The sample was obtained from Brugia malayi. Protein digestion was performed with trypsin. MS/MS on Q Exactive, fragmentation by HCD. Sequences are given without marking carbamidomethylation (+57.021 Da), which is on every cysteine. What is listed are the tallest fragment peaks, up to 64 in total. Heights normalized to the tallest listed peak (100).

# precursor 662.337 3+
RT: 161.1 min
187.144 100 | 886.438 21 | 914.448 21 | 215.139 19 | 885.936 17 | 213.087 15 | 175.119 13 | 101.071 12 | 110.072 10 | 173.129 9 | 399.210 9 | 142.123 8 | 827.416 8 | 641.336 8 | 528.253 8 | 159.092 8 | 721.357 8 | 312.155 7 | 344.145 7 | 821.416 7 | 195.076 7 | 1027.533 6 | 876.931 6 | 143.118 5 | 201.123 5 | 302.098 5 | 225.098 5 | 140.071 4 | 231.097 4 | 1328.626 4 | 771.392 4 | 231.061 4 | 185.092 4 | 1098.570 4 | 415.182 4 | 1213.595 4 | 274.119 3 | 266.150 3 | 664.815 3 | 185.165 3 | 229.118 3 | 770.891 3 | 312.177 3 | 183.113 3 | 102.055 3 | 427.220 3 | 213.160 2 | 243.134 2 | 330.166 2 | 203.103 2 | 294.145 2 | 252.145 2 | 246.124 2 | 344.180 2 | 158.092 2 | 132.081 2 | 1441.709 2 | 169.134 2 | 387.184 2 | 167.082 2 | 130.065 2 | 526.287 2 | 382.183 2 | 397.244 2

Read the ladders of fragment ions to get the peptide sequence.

The uncharged mass of the precursor at m/z 662.337 (3+) is 1983.989 Da.

For the y series, read from the C-terminus and start from water plus a proton (19.018):
y1 175.119: +156.101 = R
y2 312.177: +137.058 = H
y3 399.210: +87.033 = S
y4 528.253: +129.043 = E
y5 641.336: +113.083 = L/I
y6 827.416: +186.080 = W
y7 914.448: +87.032 = S
y8 1027.533: +113.085 = L/I
y9 1098.570: +71.037 = A
y10 1213.595: +115.025 = D
y11 1328.626: +115.031 = D
y12 1441.709: +113.083 = L/I
Between the last y ion and the whole peptide (MH+): 543.29 = an unread stretch

We read the b series from the N-terminus, starting from a proton (1.007):
b2 215.139: +214.132 = possibly L/I + T
b3 344.180: +129.041 = E

Given the precursor mass, the b ion at 344.180 and the y ion at 1441.709 break bonds that are 200.11 apart: possibly L/I + S, or T + V

Reading, N- to C-terminus: (214.132 Da)E(200.11 Da)LDDALSWLESHR (unresolved stretches are given as masses). L = Leu or Ile.

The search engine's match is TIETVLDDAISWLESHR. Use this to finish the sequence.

The gap of 214.132 is TI, calculated 214.132.
The gap of 200.11 is TV, calculated 200.116.
The whole peptide comes to 1983.990 Da, against 1983.989 measured.

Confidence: firm, 99%
Fragment annotation: 175.12 is y1, 312.18 is y2, 399.21 is y3, 528.25 is y4, 641.34 is y5, 827.42 is y6, 914.45 is y7, 1027.53 is y8, 1098.57 is y9, 1213.60 is y10, 1328.63 is y11, 664.82 is y11(2+), 1441.71 is y12, 721.36 is y12(2+), 770.89 is y13(2+), 821.42 is y14(2+), 885.94 is y15(2+), 215.14 is b2, 344.18 is b3, 158.09 is y1-17, 382.18 is y3-17, 876.93 is y15-18(2+), 427.22 is b4-18, 526.29 is b5-18, 187.14 is a2, 173.13 is internal-TV-28, 183.11 is internal-TV-18, 185.17 is internal-VL-28, 201.12 is internal-TV, 203.10 is internal-ET-28, 213.09 is internal-ET-18, 213.16 is internal-VL, 225.10 is internal-SH, 229.12 is internal-LD, 231.06 is internal-DD, 231.10 is internal-ET, 243.13 is internal-IE, 246.12 is internal-SW-28, 274.12 is internal-SW, 302.10 is internal-DDA, 312.16 is internal-ETV-18, 330.17 is internal-ETV, 344.15 is internal-LDD, 387.18 is internal-DAIS, 415.18 is internal-LDDA, 102.06 is imm E, 110.07 is imm H, 159.09 is imm W, 771.39 is y13(2+) 13C, 886.44 is y15(2+) 13C